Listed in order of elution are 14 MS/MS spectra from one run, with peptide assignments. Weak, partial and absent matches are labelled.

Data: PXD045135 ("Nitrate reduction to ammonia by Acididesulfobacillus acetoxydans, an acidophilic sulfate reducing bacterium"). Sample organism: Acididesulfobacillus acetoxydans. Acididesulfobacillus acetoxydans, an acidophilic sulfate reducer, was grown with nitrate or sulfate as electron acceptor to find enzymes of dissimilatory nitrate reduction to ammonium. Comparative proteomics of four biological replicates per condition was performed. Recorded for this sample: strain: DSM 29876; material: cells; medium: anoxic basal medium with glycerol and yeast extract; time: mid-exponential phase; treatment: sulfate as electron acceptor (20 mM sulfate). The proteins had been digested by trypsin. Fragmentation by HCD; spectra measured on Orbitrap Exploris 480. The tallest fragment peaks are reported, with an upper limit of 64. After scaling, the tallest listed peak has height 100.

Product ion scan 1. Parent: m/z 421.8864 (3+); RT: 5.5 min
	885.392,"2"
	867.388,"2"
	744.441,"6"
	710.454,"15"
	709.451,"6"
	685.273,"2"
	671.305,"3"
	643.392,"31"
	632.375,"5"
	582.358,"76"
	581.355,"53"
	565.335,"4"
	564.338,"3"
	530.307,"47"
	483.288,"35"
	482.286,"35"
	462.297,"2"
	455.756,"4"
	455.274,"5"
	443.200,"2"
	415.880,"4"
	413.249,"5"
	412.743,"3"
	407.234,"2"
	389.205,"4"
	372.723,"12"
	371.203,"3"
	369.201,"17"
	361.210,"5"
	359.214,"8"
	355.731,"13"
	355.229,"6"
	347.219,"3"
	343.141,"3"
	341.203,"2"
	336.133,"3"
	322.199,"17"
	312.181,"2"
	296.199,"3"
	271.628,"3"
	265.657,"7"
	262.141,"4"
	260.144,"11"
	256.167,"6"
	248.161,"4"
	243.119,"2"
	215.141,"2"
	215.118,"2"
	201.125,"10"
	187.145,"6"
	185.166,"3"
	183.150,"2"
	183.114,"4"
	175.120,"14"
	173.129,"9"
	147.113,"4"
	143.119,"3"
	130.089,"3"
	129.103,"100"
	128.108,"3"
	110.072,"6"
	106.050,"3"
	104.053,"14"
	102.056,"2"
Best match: ESHPHDVTITK (0.90)
PTMs: none | Calculated mass: 1262.6255 Da | Error: +9.4 ppm | Neutral mass: 1262.637 Da
Matched peaks:
102.056  a1+
110.072  immonium H
129.103  y1-H2O+
130.089  y1-NH3+
147.113  y1+
248.161  y2+
336.133  b3-H2O+
343.141  b6-H2O++
415.880  parent-H2O+++
443.200  b8-H2O++
455.756  y8++
462.297  y4+
685.273  b6-H2O+
885.392  b8-H2O+
Apparently also in the isolation window: MKVLGHR, charge 2, m/z 420.75; its peaks: y1+ 175.120, b2+ 260.144, y2+ 312.181, b3+ 359.214, y3+ 369.201, y4+ 482.286, y5+ 581.355, y6+ 709.451

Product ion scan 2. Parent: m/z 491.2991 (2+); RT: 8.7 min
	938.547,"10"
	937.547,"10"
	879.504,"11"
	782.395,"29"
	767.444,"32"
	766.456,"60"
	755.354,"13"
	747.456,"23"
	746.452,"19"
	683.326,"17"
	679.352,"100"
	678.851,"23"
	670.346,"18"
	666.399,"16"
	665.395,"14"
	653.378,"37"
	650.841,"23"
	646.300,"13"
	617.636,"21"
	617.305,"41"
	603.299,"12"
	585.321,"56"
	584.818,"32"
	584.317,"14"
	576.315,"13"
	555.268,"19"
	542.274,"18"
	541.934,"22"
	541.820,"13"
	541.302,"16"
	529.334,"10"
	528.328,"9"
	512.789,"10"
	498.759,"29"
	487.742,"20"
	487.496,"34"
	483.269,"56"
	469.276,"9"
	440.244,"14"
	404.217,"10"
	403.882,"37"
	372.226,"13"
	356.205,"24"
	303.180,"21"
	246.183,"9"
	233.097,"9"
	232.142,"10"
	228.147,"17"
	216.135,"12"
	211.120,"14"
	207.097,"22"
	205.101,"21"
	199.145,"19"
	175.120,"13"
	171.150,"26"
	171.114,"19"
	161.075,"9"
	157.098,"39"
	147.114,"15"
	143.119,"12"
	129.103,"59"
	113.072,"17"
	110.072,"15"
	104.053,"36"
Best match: SKLGIPPNR (0.90)
PTMs: none | Calculated mass: 980.5767 Da | Error: +7.1 ppm | Neutral mass: 980.584 Da
Matched peaks:
175.120  y1+
216.135  b2+
483.269  y4+
653.378  y6+
766.456  y7+

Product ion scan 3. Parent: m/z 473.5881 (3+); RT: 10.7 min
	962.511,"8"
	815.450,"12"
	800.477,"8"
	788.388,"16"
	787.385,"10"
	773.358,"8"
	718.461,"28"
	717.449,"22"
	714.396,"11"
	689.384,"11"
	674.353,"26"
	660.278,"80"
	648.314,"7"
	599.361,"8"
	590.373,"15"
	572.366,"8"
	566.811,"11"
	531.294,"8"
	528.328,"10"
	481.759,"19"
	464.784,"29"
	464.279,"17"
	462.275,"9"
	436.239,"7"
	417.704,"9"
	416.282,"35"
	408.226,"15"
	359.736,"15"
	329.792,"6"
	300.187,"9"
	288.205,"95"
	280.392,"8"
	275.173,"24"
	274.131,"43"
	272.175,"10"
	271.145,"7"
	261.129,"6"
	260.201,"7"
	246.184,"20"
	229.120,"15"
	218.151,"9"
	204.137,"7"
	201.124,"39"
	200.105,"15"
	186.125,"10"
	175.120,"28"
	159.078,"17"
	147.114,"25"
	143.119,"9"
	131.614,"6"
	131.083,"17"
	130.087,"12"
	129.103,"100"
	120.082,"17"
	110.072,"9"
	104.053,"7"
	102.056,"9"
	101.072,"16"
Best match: TGQAVFTDAGAKPR (0.99)
PTMs: none | Calculated mass: 1417.7314 Da | Error: +7.8 ppm | Neutral mass: 1417.742 Da
Matched peaks:
101.072  immonium Q
120.082  immonium F
131.083  a2+
159.078  b2+
175.120  y1+
272.175  y2+
300.187  y6++
408.226  y8++
481.759  y9++
528.328  y5+
531.294  y10++
566.811  y11++
599.361  y6+
714.396  y7+
815.450  y8+
962.511  y9+

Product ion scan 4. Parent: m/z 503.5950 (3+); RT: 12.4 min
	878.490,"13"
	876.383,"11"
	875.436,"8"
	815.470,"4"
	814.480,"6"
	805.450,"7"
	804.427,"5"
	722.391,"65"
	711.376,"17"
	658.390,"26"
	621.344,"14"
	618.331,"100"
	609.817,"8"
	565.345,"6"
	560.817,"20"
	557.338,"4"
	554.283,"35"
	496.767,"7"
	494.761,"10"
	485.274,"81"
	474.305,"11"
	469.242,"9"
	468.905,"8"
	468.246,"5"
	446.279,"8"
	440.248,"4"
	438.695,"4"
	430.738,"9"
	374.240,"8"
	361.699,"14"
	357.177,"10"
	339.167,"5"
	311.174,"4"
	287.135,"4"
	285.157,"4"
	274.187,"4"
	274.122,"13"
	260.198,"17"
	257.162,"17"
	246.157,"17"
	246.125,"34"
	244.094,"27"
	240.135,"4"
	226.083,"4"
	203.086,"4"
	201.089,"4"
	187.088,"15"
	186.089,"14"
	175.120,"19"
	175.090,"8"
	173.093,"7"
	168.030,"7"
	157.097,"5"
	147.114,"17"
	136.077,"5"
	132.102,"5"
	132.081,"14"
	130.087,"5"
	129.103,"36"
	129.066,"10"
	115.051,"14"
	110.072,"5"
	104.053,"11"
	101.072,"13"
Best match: SWDNDRAVVYRK (0.99)
PTMs: none | Calculated mass: 1507.7532 Da | Error: +6.6 ppm | Neutral mass: 1507.763 Da
Matched peaks:
129.103  y1-H2O+
130.087  y1-NH3+
136.077  immonium Y
147.114  y1+
246.125  a2+
274.122  b2+
446.279  y7++
560.817  y9++
565.345  y4+
609.817  y10-NH3++
618.331  y10++
711.376  y11++

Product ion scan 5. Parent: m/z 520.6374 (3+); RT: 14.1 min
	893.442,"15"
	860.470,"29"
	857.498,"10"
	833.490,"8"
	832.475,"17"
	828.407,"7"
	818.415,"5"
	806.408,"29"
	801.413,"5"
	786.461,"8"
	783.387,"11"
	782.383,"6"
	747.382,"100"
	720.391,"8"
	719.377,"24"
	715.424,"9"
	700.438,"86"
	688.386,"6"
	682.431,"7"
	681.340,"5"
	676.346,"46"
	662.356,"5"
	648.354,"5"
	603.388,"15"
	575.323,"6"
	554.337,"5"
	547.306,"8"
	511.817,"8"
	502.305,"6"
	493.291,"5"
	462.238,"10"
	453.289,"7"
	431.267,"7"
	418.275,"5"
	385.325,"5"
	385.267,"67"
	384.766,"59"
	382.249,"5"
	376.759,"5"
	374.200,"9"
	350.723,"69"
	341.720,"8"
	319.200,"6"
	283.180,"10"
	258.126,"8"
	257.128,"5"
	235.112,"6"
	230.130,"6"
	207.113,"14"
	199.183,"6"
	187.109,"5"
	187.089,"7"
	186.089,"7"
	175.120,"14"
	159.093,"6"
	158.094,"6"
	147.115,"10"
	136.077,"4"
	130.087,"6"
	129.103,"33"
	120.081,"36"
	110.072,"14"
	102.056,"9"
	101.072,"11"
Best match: ARTFAEALPGKVATK (0.99)
PTMs: none | Calculated mass: 1558.8831 Da | Error: +4.6 ppm | Neutral mass: 1558.890 Da
Matched peaks:
102.056  immonium E
120.081  immonium F
129.103  y1-H2O+
130.087  y1-NH3+
147.115  y1+
283.180  internal-PGK
319.200  y3+
341.720  y7-H2O++
350.723  y7++
374.200  b7++
382.249  internal-PGKV
418.275  y4+
453.289  internal-PGKVA
547.306  b5+
554.337  internal-PGKVAT
603.388  y6+
648.354  b13-NH3++
676.346  b6+
682.431  y7-H2O+
700.438  y7+
747.382  b7+
832.475  a8+
860.470  b8+
Apparently also in the isolation window: FSSGSLTEGR, charge 2, m/z 520.76; its peaks: y1+ 175.120, b2+ 235.112, y5+ 575.323, y6+ 662.356, y7+ 719.377, y8+ 806.408, y9+ 893.442

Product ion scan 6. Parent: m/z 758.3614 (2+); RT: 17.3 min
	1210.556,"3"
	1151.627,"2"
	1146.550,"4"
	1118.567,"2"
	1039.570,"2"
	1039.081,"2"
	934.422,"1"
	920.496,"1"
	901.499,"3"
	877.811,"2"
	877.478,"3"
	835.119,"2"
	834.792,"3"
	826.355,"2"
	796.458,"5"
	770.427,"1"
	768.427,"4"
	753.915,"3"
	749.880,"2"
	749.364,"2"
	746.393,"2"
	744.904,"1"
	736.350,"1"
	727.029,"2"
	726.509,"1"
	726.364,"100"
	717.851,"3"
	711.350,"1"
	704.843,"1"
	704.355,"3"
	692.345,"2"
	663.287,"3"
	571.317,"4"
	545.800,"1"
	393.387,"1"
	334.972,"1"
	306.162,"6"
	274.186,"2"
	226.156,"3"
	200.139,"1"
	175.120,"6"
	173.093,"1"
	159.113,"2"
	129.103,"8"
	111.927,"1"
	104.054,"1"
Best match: TSVM(ox)RVYPMEMR (0.90)
PTMs: oxidation on M4 | Calculated mass: 1514.7044 Da | Error: +2.6 ppm | Neutral mass: 1514.708 Da
Matched peaks:
104.054  immonium M
175.120  y1+
306.162  y2+
663.287  y5+
749.364  parent-H2O++
826.355  y6+
1146.550  b10-CH4SO+
1210.556  b10+

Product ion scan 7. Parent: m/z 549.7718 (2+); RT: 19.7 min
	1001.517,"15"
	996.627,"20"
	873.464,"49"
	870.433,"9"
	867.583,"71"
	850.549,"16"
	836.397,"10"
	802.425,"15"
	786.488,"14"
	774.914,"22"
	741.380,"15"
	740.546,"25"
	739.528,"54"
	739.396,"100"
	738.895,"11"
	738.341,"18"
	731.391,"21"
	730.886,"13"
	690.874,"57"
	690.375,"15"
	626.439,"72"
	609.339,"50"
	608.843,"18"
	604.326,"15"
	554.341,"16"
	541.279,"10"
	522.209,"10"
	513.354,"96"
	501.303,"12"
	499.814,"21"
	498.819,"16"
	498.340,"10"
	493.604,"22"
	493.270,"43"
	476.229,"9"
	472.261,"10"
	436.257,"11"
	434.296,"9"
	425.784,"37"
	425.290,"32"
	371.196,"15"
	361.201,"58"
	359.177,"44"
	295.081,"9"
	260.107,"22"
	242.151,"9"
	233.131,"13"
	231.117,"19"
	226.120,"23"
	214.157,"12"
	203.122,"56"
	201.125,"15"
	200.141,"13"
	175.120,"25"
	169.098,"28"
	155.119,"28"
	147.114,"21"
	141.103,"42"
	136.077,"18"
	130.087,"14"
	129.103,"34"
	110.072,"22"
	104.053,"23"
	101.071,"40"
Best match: no confident match
Neutral mass: 1097.529 Da
A peptide near this m/z would explain some peaks: VMQILPIRK, charge 2, m/z 549.35; its peaks: y1+ 147.114, b2+ 231.117, b3+ 359.177, b4+ 472.261, y4+ 513.354, y5+ 626.439, y7+ 867.583

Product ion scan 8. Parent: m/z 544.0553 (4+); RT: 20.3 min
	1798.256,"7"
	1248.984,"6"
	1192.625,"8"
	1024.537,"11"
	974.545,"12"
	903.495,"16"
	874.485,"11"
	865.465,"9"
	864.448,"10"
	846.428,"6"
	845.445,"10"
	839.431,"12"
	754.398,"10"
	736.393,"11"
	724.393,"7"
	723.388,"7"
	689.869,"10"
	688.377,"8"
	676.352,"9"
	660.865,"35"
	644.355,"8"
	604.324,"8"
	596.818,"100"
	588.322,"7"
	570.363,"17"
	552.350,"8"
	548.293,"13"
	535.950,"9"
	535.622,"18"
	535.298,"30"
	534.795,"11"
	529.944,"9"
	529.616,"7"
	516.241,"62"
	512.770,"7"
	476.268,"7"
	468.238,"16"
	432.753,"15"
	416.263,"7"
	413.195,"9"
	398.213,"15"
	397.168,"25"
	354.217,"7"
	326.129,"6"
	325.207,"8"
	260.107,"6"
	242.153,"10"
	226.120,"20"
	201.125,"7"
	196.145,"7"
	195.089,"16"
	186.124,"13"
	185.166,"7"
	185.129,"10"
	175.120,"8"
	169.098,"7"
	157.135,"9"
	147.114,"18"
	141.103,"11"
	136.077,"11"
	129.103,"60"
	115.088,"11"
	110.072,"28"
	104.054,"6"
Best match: KIGIGTPQSVPAGKYAEESLK (0.90)
PTMs: none | Calculated mass: 2172.1790 Da | Error: +6.0 ppm | Neutral mass: 2172.192 Da
Matched peaks:
129.103  y1-H2O+
136.077  immonium Y
141.103  b3-H2O++
147.114  y1+
226.120  internal-PAG
325.207  b7-H2O++
354.217  internal-PAGK
398.213  y11+++
432.753  b9-H2O++
476.268  y4+
512.770  y9++
548.293  y10++
552.350  b6-H2O+
570.363  b6+
596.818  y11++
676.352  y6+
689.869  y13++
1024.537  y9+
1192.625  y11+

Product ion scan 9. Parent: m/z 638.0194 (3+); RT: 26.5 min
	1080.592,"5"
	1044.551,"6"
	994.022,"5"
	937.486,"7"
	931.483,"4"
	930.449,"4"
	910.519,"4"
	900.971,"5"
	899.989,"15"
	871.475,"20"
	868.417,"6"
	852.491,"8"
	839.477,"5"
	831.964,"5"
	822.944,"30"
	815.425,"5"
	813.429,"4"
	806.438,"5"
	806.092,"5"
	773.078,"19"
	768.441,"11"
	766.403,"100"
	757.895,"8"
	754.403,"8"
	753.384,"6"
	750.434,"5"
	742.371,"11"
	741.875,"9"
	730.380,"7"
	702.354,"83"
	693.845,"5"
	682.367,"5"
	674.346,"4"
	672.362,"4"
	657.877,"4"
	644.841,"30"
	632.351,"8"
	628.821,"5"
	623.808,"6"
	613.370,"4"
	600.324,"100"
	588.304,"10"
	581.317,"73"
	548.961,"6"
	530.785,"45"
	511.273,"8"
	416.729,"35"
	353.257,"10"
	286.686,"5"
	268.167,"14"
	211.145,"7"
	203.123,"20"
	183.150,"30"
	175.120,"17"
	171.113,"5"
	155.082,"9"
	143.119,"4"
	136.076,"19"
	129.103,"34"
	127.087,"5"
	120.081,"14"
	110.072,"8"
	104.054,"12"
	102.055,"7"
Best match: LGPIKDLDLDMERGAIR (0.99)
PTMs: none | Calculated mass: 1911.0248 Da | Error: +6.1 ppm | Neutral mass: 1911.036 Da
Matched peaks:
102.055  immonium E
104.054  immonium M
127.087  internal-GP-CO
143.119  a2+
155.082  internal-GP
171.113  b2+
175.120  y1+
183.150  internal-PI-CO
211.145  internal-PI
268.167  b3+
286.686  y5++
416.729  y7++
530.785  y9++
581.317  y15+++
588.304  y10++
600.324  y16+++
644.841  y11++
693.845  y12-NH3++
702.354  y12++
757.895  y13-NH3++
766.403  y13++
815.425  y7-NH3+
822.944  y14++
852.491  b8+
871.475  y15++
899.989  y16++
930.449  y8-NH3+
1080.592  b10+

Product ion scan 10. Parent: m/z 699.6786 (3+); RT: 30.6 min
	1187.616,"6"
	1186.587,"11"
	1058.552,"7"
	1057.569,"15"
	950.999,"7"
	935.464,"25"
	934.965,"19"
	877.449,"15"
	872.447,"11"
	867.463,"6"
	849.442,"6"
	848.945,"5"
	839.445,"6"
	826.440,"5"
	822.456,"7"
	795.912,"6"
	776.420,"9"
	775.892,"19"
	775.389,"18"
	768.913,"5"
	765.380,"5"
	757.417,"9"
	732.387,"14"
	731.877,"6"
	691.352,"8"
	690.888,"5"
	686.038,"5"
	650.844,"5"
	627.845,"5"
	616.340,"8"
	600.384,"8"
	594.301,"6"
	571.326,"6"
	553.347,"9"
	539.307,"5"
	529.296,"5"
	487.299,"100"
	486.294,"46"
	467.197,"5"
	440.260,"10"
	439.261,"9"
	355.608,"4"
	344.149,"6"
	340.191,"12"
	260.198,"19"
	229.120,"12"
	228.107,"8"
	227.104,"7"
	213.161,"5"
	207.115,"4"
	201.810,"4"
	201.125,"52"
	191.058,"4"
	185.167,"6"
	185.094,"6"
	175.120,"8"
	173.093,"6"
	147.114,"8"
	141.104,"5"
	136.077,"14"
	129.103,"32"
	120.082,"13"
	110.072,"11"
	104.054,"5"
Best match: DLDGFSYIEGKDFAHLNR (0.99)
PTMs: none | Calculated mass: 2095.9963 Da | Error: +8.4 ppm | Neutral mass: 2096.014 Da
Matched peaks:
110.072  immonium H
120.082  immonium F
136.077  immonium Y
175.120  y1+
201.125  a2+
229.120  b2+
344.149  b3+
539.307  y4+
731.877  y12++
757.417  y6+
775.389  y13++
775.892  y13++ isotope
848.945  y14++
849.442  y14++ isotope
872.447  y7+
877.449  y15++
934.965  y16++
935.464  y16++ isotope
1057.569  y9+
1186.587  y10+

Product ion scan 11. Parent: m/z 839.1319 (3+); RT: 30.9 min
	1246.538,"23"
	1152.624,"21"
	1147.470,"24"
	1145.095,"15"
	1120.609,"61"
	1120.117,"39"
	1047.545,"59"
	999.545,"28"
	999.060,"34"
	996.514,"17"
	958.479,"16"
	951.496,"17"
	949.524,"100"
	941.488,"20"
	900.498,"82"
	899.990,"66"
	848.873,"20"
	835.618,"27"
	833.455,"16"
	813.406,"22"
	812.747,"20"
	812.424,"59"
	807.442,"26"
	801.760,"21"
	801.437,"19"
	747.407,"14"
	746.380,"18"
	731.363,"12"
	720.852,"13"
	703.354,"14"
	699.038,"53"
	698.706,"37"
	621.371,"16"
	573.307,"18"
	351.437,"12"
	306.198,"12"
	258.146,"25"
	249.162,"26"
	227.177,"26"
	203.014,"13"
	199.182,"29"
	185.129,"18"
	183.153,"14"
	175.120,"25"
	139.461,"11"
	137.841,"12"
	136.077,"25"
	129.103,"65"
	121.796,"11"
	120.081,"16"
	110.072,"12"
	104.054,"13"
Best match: LYGGQVVGQTGVDKRIDDLAAAIR (0.90)
PTMs: none | Calculated mass: 2514.3554 Da | Error: +7.3 ppm | Neutral mass: 2514.374 Da
Matched peaks:
136.077  immonium Y
175.120  y1+
249.162  a2+
258.146  internal-TGV
621.371  y11++
807.442  y15++
833.455  parent-NH3+++
899.990  y17++
900.498  y17++ isotope
949.524  y18++
951.496  b18++
999.060  y19++
1120.117  y22++
1120.609  y22++ isotope

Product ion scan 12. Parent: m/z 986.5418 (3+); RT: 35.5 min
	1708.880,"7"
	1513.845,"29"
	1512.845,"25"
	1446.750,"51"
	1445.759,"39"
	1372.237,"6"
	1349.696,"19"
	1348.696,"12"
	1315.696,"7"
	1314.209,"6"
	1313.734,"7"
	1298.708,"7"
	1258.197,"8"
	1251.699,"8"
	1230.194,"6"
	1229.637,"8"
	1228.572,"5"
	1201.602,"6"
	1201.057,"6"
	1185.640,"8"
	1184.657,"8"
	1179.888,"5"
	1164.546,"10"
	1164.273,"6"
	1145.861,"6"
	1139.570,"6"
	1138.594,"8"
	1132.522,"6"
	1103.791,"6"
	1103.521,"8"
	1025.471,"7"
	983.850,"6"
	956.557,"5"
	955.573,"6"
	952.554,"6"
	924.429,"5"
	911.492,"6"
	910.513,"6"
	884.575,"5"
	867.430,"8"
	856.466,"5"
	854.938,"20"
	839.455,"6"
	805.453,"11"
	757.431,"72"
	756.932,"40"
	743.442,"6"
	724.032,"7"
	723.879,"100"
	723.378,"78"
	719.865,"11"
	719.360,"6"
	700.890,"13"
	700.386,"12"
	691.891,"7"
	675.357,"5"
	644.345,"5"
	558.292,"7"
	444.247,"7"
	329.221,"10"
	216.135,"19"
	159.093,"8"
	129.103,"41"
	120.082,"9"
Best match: SKIDGGPPDYKKLLPPIITENYGQWK (0.90)
PTMs: none | Calculated mass: 2956.5698 Da | Error: +11.4 ppm | Neutral mass: 2956.604 Da
Matched peaks:
129.103  y1-H2O+
159.093  immonium W
216.135  b2+
329.221  b3+
444.247  b4+
558.292  b6+
700.386  b13++
700.890  b13++ isotope
723.378  y12++
723.879  y12++ isotope
756.932  b14++
757.431  b14++ isotope
805.453  b15++
867.430  b9+
910.513  b17++
924.429  y7+
1025.471  y8+
1348.696  y11+
1349.696  y11+ isotope
1445.759  y12+
1446.750  y12+ isotope
1512.845  b14+
1513.845  b14+ isotope

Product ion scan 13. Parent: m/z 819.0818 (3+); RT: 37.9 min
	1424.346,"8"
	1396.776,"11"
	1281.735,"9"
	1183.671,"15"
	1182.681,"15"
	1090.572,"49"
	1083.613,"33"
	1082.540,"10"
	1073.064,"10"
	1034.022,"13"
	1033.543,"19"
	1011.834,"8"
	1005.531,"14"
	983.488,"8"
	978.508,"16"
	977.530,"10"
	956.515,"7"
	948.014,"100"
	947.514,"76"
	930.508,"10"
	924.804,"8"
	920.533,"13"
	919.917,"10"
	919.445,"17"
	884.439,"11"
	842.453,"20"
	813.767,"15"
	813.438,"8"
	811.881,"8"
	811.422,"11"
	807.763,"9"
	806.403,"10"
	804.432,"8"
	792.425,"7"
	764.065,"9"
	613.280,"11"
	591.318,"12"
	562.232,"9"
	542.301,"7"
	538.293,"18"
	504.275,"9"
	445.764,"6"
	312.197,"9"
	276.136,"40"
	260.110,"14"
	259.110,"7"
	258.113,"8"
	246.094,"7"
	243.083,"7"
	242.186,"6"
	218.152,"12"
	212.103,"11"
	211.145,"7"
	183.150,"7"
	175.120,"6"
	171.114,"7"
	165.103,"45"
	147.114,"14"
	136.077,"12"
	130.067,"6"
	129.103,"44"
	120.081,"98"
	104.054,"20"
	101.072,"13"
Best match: FQNGDPLTADDVVYTFNRLAAK (0.99)
PTMs: none | Calculated mass: 2454.2179 Da | Error: +2.3 ppm | Neutral mass: 2454.224 Da
Matched peaks:
101.072  immonium Q
120.081  immonium F
129.103  y1-H2O+
136.077  immonium Y
147.114  y1+
183.150  internal-PL-CO
211.145  internal-PL
218.152  y2+
259.110  b2-NH3+
276.136  b2+
312.197  internal-PLT
542.301  y9++
562.232  b5+
842.453  y15++
920.533  y8+
947.514  y17++
948.014  y17++ isotope
1033.543  y19++
1083.613  y9+
1090.572  y20++
1182.681  y10+
1281.735  y11+
1396.776  y12+

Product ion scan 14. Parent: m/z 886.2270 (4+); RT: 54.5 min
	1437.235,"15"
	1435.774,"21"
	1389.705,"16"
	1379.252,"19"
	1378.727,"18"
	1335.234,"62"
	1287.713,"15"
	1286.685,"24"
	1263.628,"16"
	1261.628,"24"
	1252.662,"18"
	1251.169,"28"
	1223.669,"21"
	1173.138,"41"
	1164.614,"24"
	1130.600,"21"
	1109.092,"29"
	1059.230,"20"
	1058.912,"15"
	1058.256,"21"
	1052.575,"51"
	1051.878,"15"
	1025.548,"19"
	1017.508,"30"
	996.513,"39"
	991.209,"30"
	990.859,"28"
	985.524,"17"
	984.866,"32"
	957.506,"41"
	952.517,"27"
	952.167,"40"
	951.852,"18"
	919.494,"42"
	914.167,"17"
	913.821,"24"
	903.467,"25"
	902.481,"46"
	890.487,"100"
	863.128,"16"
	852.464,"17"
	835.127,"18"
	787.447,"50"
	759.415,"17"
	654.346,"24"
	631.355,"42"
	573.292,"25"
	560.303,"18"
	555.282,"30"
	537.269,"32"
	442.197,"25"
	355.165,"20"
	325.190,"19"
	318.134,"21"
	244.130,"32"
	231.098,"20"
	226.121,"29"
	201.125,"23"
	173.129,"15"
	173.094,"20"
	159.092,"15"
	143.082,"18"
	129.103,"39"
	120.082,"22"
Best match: AATESLVNSPAGVQILTWWKKMIDDGVATNLGR (0.99)
PTMs: none | Calculated mass: 3540.8399 Da | Error: +11.0 ppm | Neutral mass: 3540.879 Da
Matched peaks:
143.082  b2+
159.092  immonium W
173.094  internal-AT
173.129  internal-SL-CO
201.125  internal-SL
226.121  b3-H2O+
231.098  internal-TE
244.130  b3+
318.134  internal-TES
325.190  internal-PAGV
355.165  b4-H2O+
442.197  b5-H2O+
555.282  b6-H2O+
573.292  b6+
631.355  y6+
654.346  b7-H2O+
759.415  y14++
787.447  y8+
852.464  y15++
890.487  y24+++
902.481  y9+
919.494  y25+++
957.506  y26+++
1017.508  y10+
1052.575  y18++
1109.092  y19++
1130.600  y11+
1164.614  y20-NH3++
1173.138  y20++
1251.169  y22++
1261.628  y12+
1286.685  y23++
1335.234  y24++
1378.727  y25++
1389.705  y13+
1435.774  y26++